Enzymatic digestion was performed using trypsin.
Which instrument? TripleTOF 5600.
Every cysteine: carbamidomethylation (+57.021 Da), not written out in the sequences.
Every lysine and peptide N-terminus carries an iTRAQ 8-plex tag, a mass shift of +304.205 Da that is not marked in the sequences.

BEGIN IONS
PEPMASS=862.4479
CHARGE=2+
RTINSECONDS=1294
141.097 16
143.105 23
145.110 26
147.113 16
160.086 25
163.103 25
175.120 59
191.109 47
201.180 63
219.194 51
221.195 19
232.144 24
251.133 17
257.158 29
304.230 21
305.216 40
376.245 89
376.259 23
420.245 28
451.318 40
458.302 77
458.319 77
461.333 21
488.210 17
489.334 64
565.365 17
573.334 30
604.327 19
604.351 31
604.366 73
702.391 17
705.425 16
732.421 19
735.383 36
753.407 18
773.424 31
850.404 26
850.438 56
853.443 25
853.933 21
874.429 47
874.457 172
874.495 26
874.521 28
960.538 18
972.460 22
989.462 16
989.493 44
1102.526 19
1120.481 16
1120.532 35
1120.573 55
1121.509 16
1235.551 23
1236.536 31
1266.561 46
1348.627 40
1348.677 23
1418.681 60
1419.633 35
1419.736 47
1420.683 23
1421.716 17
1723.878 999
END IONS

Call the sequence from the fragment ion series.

Neutral precursor mass: 1722.881 Da, from m/z 862.4479 at charge 2+.

The y-ion series, read from the C-terminus, with a start of 19.018 (water plus a proton):
y1 175.120: +156.102 = R
y 458.302: +283.182 = an unread stretch
y 573.334: +115.032 = D
y 702.391: +129.057 = E
y 773.424: +71.033 = A
y 874.457: +101.033 = T
y 989.493: +115.036 = tentatively D
y 1120.532: +131.039 = M
y 1235.551: +115.019 = D
y 1348.627: +113.076 = L/I
Between the last y ion and the whole peptide (MH+): 375.26 = A with the terminal +304.21

b series from the N-terminal end, starting value H+ (1.007):
b1 376.245: +375.238 = A with the terminal +304.21
b2 489.334: +113.089 = L/I
b3 604.366: +115.032 = D
b5 850.438: +246.072 = possibly D + M (order not shown)

The steps fix ALDM<gap 115.036>TAED<gap 283.182>R, where a mass stands for residues that they leave open. Leu and Ile weigh the same, so both are written L.

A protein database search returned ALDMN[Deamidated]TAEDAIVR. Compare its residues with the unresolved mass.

115.036: N[Deamidated], 115.027 by calculation
283.182: AIV, 283.190 by calculation
Whole peptide: calculated 1722.877 Da, measured 1722.881.

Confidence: 0.99
Labelled peaks:
mz,ion
1723.878,prec
874.457,y8
376.245,b1
458.302,y4
604.366,b3
489.334,b2
175.120,y1
850.438,b5
1266.561,b9
989.493,y9
1348.627,y12
1120.532,y10
773.424,y7
573.334,y5
257.158,y2-NH3
853.443,prec-H2O++
1235.551,y11
972.460,y9-NH3
853.933,prec-NH3++
461.333,a2
1102.526,y10-H2O
702.391,y6